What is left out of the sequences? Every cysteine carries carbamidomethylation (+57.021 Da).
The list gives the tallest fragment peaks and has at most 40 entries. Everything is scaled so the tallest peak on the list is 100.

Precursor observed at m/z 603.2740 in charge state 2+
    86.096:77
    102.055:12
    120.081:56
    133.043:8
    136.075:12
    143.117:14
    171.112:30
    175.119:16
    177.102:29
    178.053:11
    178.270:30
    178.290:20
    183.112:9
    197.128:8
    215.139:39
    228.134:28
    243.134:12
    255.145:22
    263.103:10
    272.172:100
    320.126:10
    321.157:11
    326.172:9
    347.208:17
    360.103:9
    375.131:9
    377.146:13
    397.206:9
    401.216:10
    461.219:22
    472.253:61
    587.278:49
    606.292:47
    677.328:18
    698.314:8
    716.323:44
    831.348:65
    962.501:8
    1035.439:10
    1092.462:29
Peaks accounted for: 175.119 = y1 +R, 272.172 = y2 +P, 401.216 = y3 +E, 472.253 = y4 +A, 587.278 = y5 +D, 716.323 = y6 +E, 831.348 = y7 +D, 1035.439 = y9 +GF, 1092.462 = y10 +G, 171.112 = b2 +LG, 228.134 = b3 +G, 255.145 = y2-NH3, 698.314 = y6-H2O, 143.117 = a2, 263.103 = internal FD, 320.126 = internal GFD, 360.103 = internal DED, 377.146 = internal GGFD, 86.096 = imm(L/I), 102.055 = imm(E), 120.081 = imm(F)
Putative IDs:
#1 LGGFDEDAEPR: 99%
Mods: none; Theoretical neutral mass: 1204.5360 Da; Matched intensity: 67%; Bonds covered: 10 of 10; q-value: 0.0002; Species: Homo sapiens; Termini: one end was not made by the enzyme

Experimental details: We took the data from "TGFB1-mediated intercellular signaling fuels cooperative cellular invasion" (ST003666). The sample was sourced from Homo sapiens. Experimental condition: material: conditioned medium; strain: leader subpopulation. Enzyme used for proteolysis: trypsin. Mass spectrometer Thermo Orbitrap Fusion Lumos Tribrid, fragmentation HCD.